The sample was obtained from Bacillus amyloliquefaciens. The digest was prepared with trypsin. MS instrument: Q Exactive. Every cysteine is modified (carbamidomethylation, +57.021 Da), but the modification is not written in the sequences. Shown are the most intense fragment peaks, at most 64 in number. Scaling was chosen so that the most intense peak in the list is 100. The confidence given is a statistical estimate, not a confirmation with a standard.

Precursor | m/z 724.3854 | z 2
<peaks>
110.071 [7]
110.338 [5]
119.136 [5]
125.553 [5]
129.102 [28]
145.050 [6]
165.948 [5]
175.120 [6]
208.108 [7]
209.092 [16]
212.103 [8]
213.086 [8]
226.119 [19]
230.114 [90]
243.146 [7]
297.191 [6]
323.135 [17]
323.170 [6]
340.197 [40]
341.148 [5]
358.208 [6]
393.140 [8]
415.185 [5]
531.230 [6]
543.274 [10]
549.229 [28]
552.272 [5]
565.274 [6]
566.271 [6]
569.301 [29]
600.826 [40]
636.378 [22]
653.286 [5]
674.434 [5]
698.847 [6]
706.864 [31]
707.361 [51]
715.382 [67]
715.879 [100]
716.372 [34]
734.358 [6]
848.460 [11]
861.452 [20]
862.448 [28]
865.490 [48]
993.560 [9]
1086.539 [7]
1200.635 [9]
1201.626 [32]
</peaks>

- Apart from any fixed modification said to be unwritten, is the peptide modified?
  None.

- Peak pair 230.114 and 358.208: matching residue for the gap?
  A difference of 128.094 is observed; it matches lysine (K), residue mass 128.095.

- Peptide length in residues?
  Number of residues: 13.

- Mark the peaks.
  [(230.11, "y2 +PN"), (358.21, "y3 +K"), (569.30, "y5 +PN"), (865.49, "y8 +PAK"), (226.12, "b2 +QP"), (341.15, "b3 +D"), (212.10, "y2-H2O"), (213.09, "y2-NH3"), (340.20, "y3-H2O"), (552.27, "y5-NH3"), (848.46, "y8-NH3"), (208.11, "b2-H2O"), (209.09, "b2-NH3"), (323.14, "b3-H2O"), (565.27, "b5-H2O"), (734.36, "b7-NH3"), (861.45, "b8-H2O"), (862.45, "b8-NH3"), (1201.63, "b11-NH3"), (600.83, "b11-H2O^2"), (715.38, "prec-H2O^2"), (715.88, "prec-NH3^2"), (243.15, "int NK"), (297.19, "int KPA")]

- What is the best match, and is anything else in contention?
  QPDNKPAKPNKPN
Assignment confidence: secure, 99%
Alternatives: none

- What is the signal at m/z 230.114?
  The peak at m/z 230.114 comes from y2, that is, the last 2 residues (PN), charge 1+.

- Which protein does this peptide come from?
  LysM peptidoglycan-binding domain-containing protein (PV946_00355, A0AAP4DGG5), residues 275 to 287.

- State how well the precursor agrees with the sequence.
  The calculated m/z comes out at 724.3862, for an error of -1.2 ppm.

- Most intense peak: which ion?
  m/z 715.879 is identified as prec-NH3^2, representing the whole peptide after loss of ammonia.